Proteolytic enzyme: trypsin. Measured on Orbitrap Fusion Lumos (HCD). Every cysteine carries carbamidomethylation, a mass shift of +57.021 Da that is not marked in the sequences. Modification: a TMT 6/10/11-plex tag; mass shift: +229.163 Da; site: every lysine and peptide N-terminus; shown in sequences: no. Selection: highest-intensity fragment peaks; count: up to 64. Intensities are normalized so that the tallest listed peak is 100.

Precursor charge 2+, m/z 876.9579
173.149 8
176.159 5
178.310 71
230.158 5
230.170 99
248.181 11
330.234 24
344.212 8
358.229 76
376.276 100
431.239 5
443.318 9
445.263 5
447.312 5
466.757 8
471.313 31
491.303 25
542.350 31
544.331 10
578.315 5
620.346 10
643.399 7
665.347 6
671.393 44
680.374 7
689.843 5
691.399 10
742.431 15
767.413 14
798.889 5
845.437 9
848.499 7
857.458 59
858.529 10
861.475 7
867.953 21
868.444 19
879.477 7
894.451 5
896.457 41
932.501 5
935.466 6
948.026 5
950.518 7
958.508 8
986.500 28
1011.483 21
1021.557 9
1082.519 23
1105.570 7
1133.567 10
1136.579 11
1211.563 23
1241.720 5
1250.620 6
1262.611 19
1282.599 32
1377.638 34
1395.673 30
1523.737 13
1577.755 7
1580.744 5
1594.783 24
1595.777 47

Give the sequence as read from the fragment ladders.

The uncharged mass of the precursor at m/z 876.9579 (2+) is 1751.901 Da.

y ladder (C-terminus first), start = water + proton (19.018):
y1 376.276: +357.258 = K(+229.16)
y2 491.303: +115.027 = D
y3 620.346: +129.043 = E
y4 767.413: +147.067 = F
y5 896.457: +129.044 = E
y6 1011.483: +115.026 = D
y7 1082.519: +71.036 = A
y8 1211.563: +129.044 = E
y9 1282.599: +71.036 = A
y10 1395.673: +113.074 = L/I
Between the last y ion and the whole peptide (MH+): 357.24 = Q with the terminal +229.16

From the N-terminus, the b series, with one proton (1.007) as its origin:
b1 358.229: +357.222 = Q with the terminal +229.16
b2 471.313: +113.084 = L/I
b3 542.350: +71.037 = A
b4 671.393: +129.043 = E
b5 742.431: +71.038 = A
b6 857.458: +115.027 = D
b7 986.500: +129.042 = E
b8 1133.567: +147.067 = F
b9 1262.611: +129.044 = E
b10 1377.638: +115.027 = D
Spacing between the final b ion and MH+ minus water: 357.26 = K(+229.16)

The peptide comes out as QLAEADEFEDK, calculated mass 1751.898 Da. The mass differences alone cannot distinguish L from I.

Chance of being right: 0.99
Fragment matches: 230.170 cleaved tag | 330.234 a1+ | 358.229 b1+ | 376.276 y1+ | 443.318 a2+ | 471.313 b2+ | 491.303 y2+ | 542.350 b3+ | 620.346 y3+ | 643.399 a4+ | 671.393 b4+ | 742.431 b5+ | 767.413 y4+ | 857.458 b6+ | 867.953 precursor-H2O++ | 868.444 precursor-NH3++ | 896.457 y5+ | 958.508 a7+ | 986.500 b7+ | 1011.483 y6+ | 1082.519 y7+ | 1105.570 a8+ | 1133.567 b8+ | 1211.563 y8+ | 1262.611 b9+ | 1282.599 y9+ | 1377.638 b10+ | 1395.673 y10+